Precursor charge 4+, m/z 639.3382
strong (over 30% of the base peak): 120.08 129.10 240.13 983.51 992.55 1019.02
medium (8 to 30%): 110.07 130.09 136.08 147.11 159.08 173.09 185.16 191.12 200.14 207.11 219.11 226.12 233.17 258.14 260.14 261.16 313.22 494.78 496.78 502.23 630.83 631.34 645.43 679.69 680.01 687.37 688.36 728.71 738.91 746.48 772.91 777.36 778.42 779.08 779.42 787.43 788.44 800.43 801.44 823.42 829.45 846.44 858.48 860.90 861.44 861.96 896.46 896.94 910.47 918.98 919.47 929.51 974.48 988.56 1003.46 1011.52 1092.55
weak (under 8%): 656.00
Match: ASVIFAEDTSRLNGTPDNHVLAVK, very likely, 90%
Modifications: none; Explained intensity: 42%; Protein: Verru_Chthon cassette protein A (Amuc_0172, B2ULX2); Precursor neutral mass: 2553.324 Da
Fragment assignments:
- 110.07: H immonium
- 120.08: F immonium
- 129.10: y1-H2O+
- 130.09: y1-NH3+
- 147.11: y1+
- 159.08: b2+
- 240.13: b3-H2O+
- 258.14: b3+
- 496.78: y9++
- 656.00: y18+++
- 679.69: y19+++
- 728.71: y20+++
- 910.47: y17-NH3++
- 918.98: y17++
- 983.51: y18++
- 992.55: y9+
- 1019.02: y19++
- 1092.55: y20++

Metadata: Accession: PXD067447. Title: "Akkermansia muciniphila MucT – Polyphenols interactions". The origin of the sample is Akkermansia muciniphila ATCC BAA-835. Sample conditions: strain: MucT (ATCC BAA-835); material: cells; medium: basal medium; treatment: vehicle control; time: 12 h. Peptides were produced with trypsin as the protease. Fragment spectra were generated by HCD and measured on Orbitrap Exploris 480.